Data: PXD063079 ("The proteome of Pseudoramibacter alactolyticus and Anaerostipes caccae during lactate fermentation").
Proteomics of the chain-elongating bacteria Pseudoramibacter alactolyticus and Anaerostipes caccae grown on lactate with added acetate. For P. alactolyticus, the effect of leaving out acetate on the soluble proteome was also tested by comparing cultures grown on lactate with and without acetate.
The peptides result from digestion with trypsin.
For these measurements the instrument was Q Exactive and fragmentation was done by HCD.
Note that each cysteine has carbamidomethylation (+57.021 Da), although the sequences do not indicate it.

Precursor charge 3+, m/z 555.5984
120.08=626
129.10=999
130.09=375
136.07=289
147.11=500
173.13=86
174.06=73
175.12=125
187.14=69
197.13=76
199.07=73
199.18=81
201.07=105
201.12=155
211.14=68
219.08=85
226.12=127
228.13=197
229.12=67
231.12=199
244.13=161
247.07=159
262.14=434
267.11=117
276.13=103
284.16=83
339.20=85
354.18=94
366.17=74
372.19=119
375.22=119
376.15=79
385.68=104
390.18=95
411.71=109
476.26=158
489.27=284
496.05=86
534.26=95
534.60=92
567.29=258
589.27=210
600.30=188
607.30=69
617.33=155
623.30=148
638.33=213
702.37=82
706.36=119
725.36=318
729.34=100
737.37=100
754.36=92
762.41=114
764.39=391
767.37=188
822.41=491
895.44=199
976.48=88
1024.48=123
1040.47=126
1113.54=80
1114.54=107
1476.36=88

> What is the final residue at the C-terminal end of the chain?
Lysine, written K.

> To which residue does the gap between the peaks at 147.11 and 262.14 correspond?
The residue mass of aspartate (D) is 115.03, which matches the gap of 115.03.

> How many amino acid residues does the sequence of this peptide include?
Number of residues: 13.

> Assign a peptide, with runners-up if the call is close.
#1 MDLKHEM[Oxidation]FQNLDK: 0.85
#2 M[Oxidation]DLKHEMFQNLDK: 0.10

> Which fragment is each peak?
120.08 -> imm. F, 129.10 -> y(1)-H2O, 130.09 -> y(1)-NH3, 147.11 -> y(1), 219.08 -> a(2), 244.13 -> y(2)-H2O, 247.07 -> b(2), 262.14 -> y(2), 375.22 -> y(3), 390.18 -> internal-FQN, 489.27 -> y(4), 589.27 -> y(9)++, 600.30 -> y(5)-NH3, 607.30 -> b(5)-H2O, 617.33 -> y(5), 754.36 -> b(6), 764.39 -> y(6), 767.37 -> y(12)++, 1040.47 -> y(8), 1113.54 -> y(9)-CH4SO, 1114.54 -> y(9)-CH4SO isotope

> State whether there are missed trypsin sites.
Missed cleavage count: 1; located after K4.

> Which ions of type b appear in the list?
b2 and b6.

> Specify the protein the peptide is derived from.
3-hydroxybutyryl-CoA dehydrogenase (HMP0721_1665, E6MHW0, Pseudoramibacter alactolyticus), residues 93 to 105.

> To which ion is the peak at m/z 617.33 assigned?
m/z 617.33 represents y(5), namely the last 5 residues (QNLDK), charge 1+.